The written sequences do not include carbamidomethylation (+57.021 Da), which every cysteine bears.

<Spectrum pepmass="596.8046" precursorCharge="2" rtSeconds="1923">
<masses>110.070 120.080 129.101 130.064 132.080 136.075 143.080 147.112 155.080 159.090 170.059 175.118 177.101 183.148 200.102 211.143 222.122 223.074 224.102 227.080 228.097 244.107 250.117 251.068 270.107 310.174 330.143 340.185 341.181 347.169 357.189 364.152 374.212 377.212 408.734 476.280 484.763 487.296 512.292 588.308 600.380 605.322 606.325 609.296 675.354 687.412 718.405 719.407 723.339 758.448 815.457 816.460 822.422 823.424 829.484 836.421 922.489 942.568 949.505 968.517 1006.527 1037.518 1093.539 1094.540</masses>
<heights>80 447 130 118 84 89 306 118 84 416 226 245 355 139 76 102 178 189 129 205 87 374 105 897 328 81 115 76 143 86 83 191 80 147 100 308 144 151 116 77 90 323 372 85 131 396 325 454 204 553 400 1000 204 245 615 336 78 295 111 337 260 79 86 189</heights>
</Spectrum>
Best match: WGILNNNAYK (0.90)
Modified residues: none | Error: -7.5 ppm | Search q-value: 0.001 | Protein: Porin (Fjoh_1779, A5FJ03) | Observed mass: 1191.595 Da | Specificity: one end was not made by the enzyme | Residues whose order the peaks leave open: N6-A8
What each peak is:
129.101  y1-H2O
136.075  imm. Y
147.112  y1
159.090  imm. W
244.107  b2
310.174  y2
357.189  b3
609.296  y5
723.339  y6
836.421  y7
949.505  y8
1006.527  y9

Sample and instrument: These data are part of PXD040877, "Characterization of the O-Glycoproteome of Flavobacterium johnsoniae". The biological material was derived from Flavobacterium johnsoniae UW101. Experimental condition: strain: UW101; material: soluble fraction; extract: SDS-PAGE gel bands, trypsin digest. Protein digestion was performed with trypsin. Instrument = Orbitrap Fusion Lumos.